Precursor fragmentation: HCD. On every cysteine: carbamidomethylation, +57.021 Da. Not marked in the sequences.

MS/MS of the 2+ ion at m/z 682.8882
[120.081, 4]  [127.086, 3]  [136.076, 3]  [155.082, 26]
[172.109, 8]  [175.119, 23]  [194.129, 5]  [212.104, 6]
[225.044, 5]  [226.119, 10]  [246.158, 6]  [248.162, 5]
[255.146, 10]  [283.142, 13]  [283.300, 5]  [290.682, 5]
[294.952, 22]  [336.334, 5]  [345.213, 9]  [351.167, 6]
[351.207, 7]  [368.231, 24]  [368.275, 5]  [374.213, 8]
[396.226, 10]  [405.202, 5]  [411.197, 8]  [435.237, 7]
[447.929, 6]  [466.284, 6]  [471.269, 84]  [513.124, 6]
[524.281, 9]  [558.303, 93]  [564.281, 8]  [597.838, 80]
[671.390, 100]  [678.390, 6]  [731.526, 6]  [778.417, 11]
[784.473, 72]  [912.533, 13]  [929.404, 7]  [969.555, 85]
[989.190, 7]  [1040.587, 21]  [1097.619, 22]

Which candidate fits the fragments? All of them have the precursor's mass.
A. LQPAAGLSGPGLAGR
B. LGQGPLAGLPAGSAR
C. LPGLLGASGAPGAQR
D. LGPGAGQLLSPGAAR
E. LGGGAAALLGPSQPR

Candidate D, LGPGAGQLLSPGAAR. Ion types: b and y; matched: 1 for A, 6 for B, 3 for C, 13 for D and 2 for E.

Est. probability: 99%
Ions assigned:
ion	m/z
y1	175.119
y2	246.158
y4	374.213
y5	471.269
y6	558.303
y7	671.390
y8	784.473
y9	912.533
y10	969.555
y11	1040.587
y12	1097.619
y13++	597.838
b5	396.226
b6-H2O	435.237
b7-NH3	564.281
a5	368.231
internal-GP-CO	127.086
internal-GP	155.082
internal-GPG	212.104
internal-PGA	226.119
internal-GPGA	283.142